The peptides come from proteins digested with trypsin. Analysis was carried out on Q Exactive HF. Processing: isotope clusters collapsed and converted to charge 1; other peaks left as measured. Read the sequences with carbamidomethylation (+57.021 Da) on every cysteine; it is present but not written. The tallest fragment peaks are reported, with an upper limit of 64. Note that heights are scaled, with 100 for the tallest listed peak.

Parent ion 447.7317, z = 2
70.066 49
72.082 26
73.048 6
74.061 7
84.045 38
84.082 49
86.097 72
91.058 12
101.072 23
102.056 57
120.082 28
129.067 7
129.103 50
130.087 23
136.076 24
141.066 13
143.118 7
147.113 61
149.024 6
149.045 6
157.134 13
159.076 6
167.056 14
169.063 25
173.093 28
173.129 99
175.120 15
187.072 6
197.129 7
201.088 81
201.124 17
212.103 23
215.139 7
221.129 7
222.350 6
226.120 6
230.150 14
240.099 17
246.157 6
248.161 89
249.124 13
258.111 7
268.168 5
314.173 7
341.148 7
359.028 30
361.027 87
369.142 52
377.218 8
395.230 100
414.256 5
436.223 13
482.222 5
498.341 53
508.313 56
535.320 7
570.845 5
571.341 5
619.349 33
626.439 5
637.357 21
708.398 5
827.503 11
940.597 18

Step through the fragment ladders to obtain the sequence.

In neutral form, the 2+ precursor at m/z 447.7317 has a mass of 893.449 Da.

We read the y series from the C-terminus, starting from water plus a proton (19.018):
y1 147.113: +128.095 = K
y2 248.161: +101.048 = T
y3 395.230: +147.069 = F
y4 508.313: +113.083 = L/I
y5 637.357: +129.044 = E
y6 708.398: +71.041 = A
Delta mass, final y ion to intact peptide (MH+): 186.06 = perhaps A + D, or E + G (order unknown)

b series | from N-terminus | start H+ (1.007):
b ion 187.072: +186.065 = perhaps W, or A + D, or E + G (order unknown)
b ion 258.111: +71.039 = A

From these steps alone: <gap 186.065>AELFTK. Leu and Ile weigh the same, so both are written L.

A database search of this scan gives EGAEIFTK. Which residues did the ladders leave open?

EG weighs 186.064, for the gap of 186.065.
The peptide's calculated mass is 893.449 Da.

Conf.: confident, 99%
Explained peaks: [(74.061, "immonium T"), (84.045, "immonium E-H2O"), (84.082, "immonium K-NH3"), (86.097, "immonium L/I"), (101.072, "internal-GA-CO"), (102.056, "a1+"), (120.082, "immonium F"), (129.067, "internal-GA"), (129.103, "y1-H2O+"), (130.087, "y1-NH3+"), (147.113, "y1+"), (159.076, "a2+"), (169.063, "b2-H2O+"), (173.093, "internal-AE-CO"), (187.072, "b2+"), (201.088, "internal-AE"), (221.129, "internal-FT-CO"), (230.150, "y2-H2O+"), (240.099, "b3-H2O+"), (248.161, "y2+"), (249.124, "internal-FT"), (258.111, "b3+"), (314.173, "internal-AEI"), (369.142, "b4-H2O+"), (377.218, "y3-H2O+"), (395.230, "y3+"), (482.222, "b5-H2O+"), (508.313, "y4+"), (619.349, "y5-H2O+"), (637.357, "y5+"), (708.398, "y6+")]